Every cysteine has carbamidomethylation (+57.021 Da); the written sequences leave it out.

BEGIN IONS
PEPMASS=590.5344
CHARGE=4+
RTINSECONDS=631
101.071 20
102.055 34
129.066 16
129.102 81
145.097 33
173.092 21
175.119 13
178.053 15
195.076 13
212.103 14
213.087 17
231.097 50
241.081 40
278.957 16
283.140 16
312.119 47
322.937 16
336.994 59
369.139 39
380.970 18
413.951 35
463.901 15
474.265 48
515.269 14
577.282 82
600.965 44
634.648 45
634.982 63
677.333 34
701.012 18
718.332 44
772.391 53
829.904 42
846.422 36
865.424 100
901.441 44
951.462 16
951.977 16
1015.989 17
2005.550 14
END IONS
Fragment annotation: 175.12 = y1 | 474.27 = y4 | 718.33 = y6 | 846.42 = y7 | 772.39 = y14 2+ | 515.27 = y14 3+ | 829.90 = y15 2+ | 865.42 = y16 2+ | 577.28 = y16 3+ | 600.97 = y17 3+ | 951.46 = y18 2+ | 634.65 = y18 3+ | 677.33 = y20 3+ | 701.01 = y21 3+ | 241.08 = b2-H2O | 312.12 = b3-H2O | 369.14 = b4-H2O | 102.06 = a1 | 231.10 = a2 | 129.07 = AG internal | 145.10 = AT-CO internal | 173.09 = AT internal | 101.07 = imm Q | 634.98 = y18 3+ isotope
Match: EEAGATAADEGRGQAVKEDTTPR (very strong)
Calculated monoisotopic mass: 2358.1048 Da | Precursor error: +1.6 ppm | Cleavages seen: 11 of 22 | Measured neutral mass: 2358.108 Da | Order taken from the database: G4-A5, E10-V16, E18-D19, T20-P22

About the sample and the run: Taxon: Homo sapiens. Sample conditions: material: ejaculated spermatozoa. The proteins had been digested by trypsin. Which fragmentation method? HCD.